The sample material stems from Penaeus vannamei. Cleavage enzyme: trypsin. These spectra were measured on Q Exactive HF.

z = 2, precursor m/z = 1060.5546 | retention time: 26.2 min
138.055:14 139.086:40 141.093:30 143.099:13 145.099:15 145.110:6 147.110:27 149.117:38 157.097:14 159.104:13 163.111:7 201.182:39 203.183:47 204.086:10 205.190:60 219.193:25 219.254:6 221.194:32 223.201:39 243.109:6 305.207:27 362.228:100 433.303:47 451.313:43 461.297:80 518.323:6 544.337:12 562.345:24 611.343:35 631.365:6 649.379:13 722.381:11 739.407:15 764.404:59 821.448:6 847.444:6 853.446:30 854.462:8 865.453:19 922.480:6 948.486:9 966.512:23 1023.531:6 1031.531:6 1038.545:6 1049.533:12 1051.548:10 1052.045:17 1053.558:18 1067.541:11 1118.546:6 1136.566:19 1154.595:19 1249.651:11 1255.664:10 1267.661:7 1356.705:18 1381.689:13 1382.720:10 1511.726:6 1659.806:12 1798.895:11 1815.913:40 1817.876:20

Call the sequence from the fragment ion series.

The precursor m/z of 1060.5546 at charge 2+ translates to a neutral mass of 2119.095 Da.

We read the y series from the C-terminus, starting from water plus a proton (19.018):
y1 451.313: +432.295 = K(+304.21)
y2 611.343: +160.030 = C(+57.02)
y3 739.407: +128.064 = Q
y4 853.446: +114.039 = N
y6 1053.558: +200.112 = a mass that would fit L/I + S, or T + V
y8 1255.664: +202.106 = a gap consistent with T + T
y9 1356.705: +101.041 = T
y? 1659.806: +303.101 = an unassigned stretch
From the last y ion to the whole peptide (MH+): 460.30 = a mass that would fit R, or G + V, after taking off the terminal +304.21

The b series goes from the N-terminus, and its starting value is a proton (1.007):
b1 362.228: +361.221 = G with the terminal +304.21
b2 461.297: +99.069 = V
b3 562.345: +101.048 = T
b4 649.379: +87.034 = S
b5 764.404: +115.025 = D
b6 865.453: +101.049 = T
b7 966.512: +101.059 = T
b8 1067.541: +101.029 = T
b10 1267.661: +200.120 = a mass that would fit L/I + S, or T + V
b11 1381.689: +114.028 = N
Remaining mass between the last b ion and MH+ - H2O: 720.40 = an unassigned stretch

Together the steps give [+304.2054]-GVTSDTTT<gap 200.120>NQC[+57.0215]K[+304.2054], with each open stretch written as its mass.

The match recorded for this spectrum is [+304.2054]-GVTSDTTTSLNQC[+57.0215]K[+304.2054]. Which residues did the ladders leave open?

200.120: SL, 200.116 by calculation
Total: 2119.104 Da calculated, 2119.095 Da from the precursor.

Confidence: 99%
Interpreted peaks: NQ internal = 243.109 | b1 = 362.228 | a2 = 433.303 | y1 = 451.313 | b2 = 461.297 | b3-H2O = 544.337 | b3 = 562.345 | y2 = 611.343 | b4-H2O = 631.365 | b4 = 649.379 | y3-NH3 = 722.381 | y3 = 739.407 | b5 = 764.404 | b6-H2O = 847.444 | y4 = 853.446 | b6 = 865.453 | b7-H2O = 948.486 | b7 = 966.512 | b8-H2O = 1049.533 | precursor-H2O^2 = 1051.548 | precursor-NH3^2 = 1052.045 | y6 = 1053.558 | b8 = 1067.541 | b9-H2O = 1136.566 | b9 = 1154.595 | b10-H2O = 1249.651 | y8 = 1255.664 | b10 = 1267.661 | y9 = 1356.705 | b11 = 1381.689 | y12 = 1659.806